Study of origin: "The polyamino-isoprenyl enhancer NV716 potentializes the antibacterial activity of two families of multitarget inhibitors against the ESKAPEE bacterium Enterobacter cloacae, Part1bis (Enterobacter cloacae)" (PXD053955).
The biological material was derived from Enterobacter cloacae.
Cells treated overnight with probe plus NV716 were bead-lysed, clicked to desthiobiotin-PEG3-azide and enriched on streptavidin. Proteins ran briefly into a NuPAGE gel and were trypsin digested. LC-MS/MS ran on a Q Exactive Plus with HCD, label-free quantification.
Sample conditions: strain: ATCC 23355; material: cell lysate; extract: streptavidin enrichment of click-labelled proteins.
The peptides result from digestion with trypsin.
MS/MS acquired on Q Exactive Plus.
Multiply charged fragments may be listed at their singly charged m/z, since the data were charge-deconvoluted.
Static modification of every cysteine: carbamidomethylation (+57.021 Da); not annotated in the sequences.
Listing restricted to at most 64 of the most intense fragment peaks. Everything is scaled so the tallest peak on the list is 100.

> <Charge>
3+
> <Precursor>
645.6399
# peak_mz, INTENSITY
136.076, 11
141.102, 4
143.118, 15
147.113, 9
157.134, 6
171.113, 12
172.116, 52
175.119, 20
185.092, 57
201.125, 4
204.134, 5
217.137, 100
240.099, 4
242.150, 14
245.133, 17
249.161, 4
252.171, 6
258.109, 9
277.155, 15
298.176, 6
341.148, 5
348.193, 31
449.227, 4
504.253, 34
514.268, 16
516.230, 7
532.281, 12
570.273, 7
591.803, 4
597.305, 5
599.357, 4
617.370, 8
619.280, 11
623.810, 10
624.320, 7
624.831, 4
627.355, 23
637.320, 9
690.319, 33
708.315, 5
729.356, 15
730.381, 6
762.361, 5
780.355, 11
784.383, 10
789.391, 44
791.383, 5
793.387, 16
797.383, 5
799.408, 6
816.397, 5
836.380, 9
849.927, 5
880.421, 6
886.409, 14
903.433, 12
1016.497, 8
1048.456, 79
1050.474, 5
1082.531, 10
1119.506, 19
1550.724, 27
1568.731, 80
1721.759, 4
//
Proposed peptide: YSVGETLEEKGYTEMAK, probability 0.90
Calculated monoisotopic mass: 1933.8979 Da
Error: -0.0 ppm
Share of listed intensity explained: 20%
Bond coverage: 6 of 16
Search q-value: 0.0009
Precursor neutral mass: 1933.898 Da
Fragment annotation:
136.076: imm(Y)
147.113: y1
201.125: y2-NH3
597.305: b11++
619.280: b6-H2O
729.356: b13++
784.383: y14-H2O++
793.387: y14++
799.408: y7
886.409: y16++
1119.506: b10-NH3
1568.731: b14-H2O